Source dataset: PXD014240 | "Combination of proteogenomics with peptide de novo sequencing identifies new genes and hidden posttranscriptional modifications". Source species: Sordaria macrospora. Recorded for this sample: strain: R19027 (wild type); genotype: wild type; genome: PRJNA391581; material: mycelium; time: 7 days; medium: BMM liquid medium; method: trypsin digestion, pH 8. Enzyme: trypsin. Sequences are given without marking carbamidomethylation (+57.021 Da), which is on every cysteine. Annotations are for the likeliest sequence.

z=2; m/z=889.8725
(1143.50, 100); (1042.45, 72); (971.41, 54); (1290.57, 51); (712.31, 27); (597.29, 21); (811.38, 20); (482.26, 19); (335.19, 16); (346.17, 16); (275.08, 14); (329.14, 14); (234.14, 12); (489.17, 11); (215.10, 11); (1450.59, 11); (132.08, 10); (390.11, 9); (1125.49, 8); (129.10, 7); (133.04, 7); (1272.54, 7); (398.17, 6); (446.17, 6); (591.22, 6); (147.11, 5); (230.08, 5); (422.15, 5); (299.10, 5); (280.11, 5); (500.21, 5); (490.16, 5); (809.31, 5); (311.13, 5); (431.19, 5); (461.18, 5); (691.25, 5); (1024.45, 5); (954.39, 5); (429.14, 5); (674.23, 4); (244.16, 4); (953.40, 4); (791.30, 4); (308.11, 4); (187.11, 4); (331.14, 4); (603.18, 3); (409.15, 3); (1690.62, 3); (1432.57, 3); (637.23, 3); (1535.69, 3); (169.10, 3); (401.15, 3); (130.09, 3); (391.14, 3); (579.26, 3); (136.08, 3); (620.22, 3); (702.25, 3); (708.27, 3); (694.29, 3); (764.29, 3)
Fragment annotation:
- y1, 147.11
- y2, 234.14
- y3, 335.19
- y4, 482.26
- y5, 597.29
- y6, 712.31
- y7, 811.38
- y8, 971.41
- y9, 1042.45
- y10, 1143.50
- y11, 1290.57
- y12, 1450.59
- b2, 215.10
- b3, 329.14
- b4, 489.17
- y1-H2O, 129.10
- y1-NH3, 130.09
- y8-H2O, 953.40
- y8-NH3, 954.39
- y9-H2O, 1024.45
- y10-H2O, 1125.49
- y12-H2O, 1432.57
- b3-H2O, 311.13
- b7-NH3, 791.30
- a2, 187.11
- a4, 461.18
- internal DN, 230.08
- internal NC, 275.08
- internal CF-CO, 280.11
- internal CF, 308.11
- internal ACV, 331.14
- internal DNC, 390.11
- internal CFT-H2O, 391.14
- internal CFT, 409.15
- internal NCF, 422.15
- internal ACVD, 446.17
- internal CVDD, 490.16
- immonium C(cam), 133.04
Best hit: VDNCFTACVDDFTSK, probability 99%
Modifications: only the fixed ones
Chemical formula: C74H111N19O28S2
Theoretical neutral mass: 1777.7287 Da
Explained intensity: 82%
Backbone bonds with an ion: 13 of 14
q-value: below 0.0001
Source protein: Mitochondrial import inner membrane translocase subunit (SMACR_02231, A0A8S8ZRQ4)
Residues: 32-46
Protein's organism: Sordaria macrospora
Termini: one end was not made by the enzyme
Residues the ladder does not order: V1-D2